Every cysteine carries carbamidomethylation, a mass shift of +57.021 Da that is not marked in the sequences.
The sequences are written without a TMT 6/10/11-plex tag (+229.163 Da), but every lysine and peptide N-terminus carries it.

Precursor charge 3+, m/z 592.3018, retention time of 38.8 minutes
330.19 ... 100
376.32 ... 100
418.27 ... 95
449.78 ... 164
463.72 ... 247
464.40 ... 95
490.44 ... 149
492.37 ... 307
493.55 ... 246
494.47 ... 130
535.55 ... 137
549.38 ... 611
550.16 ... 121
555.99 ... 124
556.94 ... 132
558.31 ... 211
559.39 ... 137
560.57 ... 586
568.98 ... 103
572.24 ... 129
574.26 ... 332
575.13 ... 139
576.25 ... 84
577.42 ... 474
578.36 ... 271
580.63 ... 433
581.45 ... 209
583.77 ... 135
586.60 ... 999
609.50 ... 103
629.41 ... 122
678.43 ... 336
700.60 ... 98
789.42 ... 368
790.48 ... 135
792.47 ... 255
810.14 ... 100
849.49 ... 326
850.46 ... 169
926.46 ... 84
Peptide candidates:
1. AQEACHGNTSNK: high, 99%
Elemental formula: C66[13C]8H121N21[15N]2O25S | Precursor error: +0.1 ppm | Explained intensity: 60% | Bond coverage: 9 of 11 | Taxon: Homo sapiens | Measured neutral mass: 1773.884 Da | Order not shown by the fragments: A1-E3
Matched peaks: y1 (376.32) | b6^2+ (463.72) | y2 (490.44) | b7^2+ (492.37) | b8^2+ (549.38) | b3 (558.31) | y8^2+ (574.26) | y3 (577.42) | precursor-18^3+ (586.60) | y9^2+ (609.50) | b4 (629.41) | y4 (678.43) | b11^2+ (700.60) | b5 (789.42) | b5 isotope (790.48) | y5 (792.47) | y6 (849.49) | y6 isotope (850.46) | b6 (926.46)

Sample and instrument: The sample originates from Homo sapiens. Proteolytic enzyme: trypsin. Run on Orbitrap Fusion, fragmented with CID. The fragment scans are low resolution (about ±0.5 m/z).